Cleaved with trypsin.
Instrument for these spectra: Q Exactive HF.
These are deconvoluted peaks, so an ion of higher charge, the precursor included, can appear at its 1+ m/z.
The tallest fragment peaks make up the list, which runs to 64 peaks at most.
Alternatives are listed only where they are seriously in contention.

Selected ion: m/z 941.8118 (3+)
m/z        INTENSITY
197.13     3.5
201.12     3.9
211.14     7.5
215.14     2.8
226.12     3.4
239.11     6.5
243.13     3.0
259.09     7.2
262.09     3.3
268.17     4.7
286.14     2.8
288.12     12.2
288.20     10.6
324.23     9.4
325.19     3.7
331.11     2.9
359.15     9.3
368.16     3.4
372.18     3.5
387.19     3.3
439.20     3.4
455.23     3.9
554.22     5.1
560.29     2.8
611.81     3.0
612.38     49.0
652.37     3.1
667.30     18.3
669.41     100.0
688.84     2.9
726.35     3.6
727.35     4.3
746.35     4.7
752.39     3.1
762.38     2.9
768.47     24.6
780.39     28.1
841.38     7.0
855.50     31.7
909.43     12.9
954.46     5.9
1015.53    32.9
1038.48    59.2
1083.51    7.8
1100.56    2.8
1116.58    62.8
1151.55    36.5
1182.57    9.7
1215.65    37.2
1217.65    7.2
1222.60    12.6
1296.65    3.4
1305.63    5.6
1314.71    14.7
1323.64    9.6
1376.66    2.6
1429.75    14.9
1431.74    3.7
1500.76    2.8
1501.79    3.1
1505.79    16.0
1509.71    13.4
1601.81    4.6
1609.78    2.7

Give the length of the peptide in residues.
Residues: 26.

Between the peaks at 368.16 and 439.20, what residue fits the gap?
The residue mass of alanine (A) is 71.04, which matches the gap of 71.04.

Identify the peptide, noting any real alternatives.
THEADLIEEIATADVVTC(+57.02)SVGPNILR, probability 99%

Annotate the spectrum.
201.12 is int. VT, 215.14 is int. IE-CO, 239.11 is b2, 243.13 is int. IE, 259.09 is int. EE, 262.09 is int. TC(+57.02), 286.14 is int. ADV, 288.12 is int. TAD, 288.20 is y2, 325.19 is int. PNI, 359.15 is int. ATAD, 368.16 is b3, 372.18 is int. IEE, 387.19 is int. TADV, 439.20 is b4, 554.22 is b5, 611.81 is b11²⁺, 612.38 is y5, 652.37 is y6-NH3, 667.30 is b6, 669.41 is y6, 688.84 is b13-H2O²⁺, 746.35 is b14-H2O²⁺, 752.39 is a7, 762.38 is b7-H2O, 768.47 is y7, 780.39 is b7, 855.50 is y8, 909.43 is b8, 1015.53 is y9, 1038.48 is b9, 1116.58 is y10, 1151.55 is b10, 1215.65 is y11, 1222.60 is b11, 1305.63 is b12-H2O, 1314.71 is y12, 1323.64 is b12, 1376.66 is b13-H2O, 1429.75 is y13, 1509.71 is b14

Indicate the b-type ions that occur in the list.
b2, b3, b4, b5, b6, b7, b8, b9, b10, b11, b12 and b14.